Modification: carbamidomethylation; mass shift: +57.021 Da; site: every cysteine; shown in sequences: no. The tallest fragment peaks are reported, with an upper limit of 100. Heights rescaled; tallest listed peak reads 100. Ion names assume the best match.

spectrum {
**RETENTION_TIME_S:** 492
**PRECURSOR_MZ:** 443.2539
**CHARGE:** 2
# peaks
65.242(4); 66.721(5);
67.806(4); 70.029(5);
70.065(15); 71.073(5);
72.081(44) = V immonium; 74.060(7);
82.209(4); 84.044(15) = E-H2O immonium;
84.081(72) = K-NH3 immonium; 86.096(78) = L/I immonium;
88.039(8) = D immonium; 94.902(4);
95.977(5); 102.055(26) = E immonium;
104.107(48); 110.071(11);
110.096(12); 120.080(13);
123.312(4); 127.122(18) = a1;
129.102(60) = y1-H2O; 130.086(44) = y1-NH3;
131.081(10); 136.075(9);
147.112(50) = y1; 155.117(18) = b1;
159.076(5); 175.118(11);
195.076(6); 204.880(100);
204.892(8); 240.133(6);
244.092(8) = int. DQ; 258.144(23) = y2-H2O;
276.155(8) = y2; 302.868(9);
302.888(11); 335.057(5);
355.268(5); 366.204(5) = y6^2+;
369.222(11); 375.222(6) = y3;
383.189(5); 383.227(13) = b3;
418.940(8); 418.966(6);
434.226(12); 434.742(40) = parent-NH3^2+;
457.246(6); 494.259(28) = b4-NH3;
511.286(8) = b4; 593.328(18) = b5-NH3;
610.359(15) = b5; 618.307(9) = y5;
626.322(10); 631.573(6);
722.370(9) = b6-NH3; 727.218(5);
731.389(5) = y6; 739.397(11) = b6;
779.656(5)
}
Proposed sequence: (+26)-KLDQVEK, 90%
Mods: an acetaldehyde adduct on the N-terminus; Theoretical neutral mass: 884.4967 Da; Precursor error: -3.9 ppm; Explained intensity: 61%; Backbone bonds with an ion: 6 of 6; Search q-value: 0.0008; From protein: ATP synthase peripheral stalk subunit OSCP, mitochondrial (Atp5po, Q9DB20); Position in protein: 54-60

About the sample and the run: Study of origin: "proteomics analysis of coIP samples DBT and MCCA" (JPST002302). Sample source (organism): Mus musculus. Conditions of this sample: genotype: wild type; treatment: anti-DBT antibody pull-down. The protease here was trypsin. Which instrument and fragmentation? Q Exactive and HCD.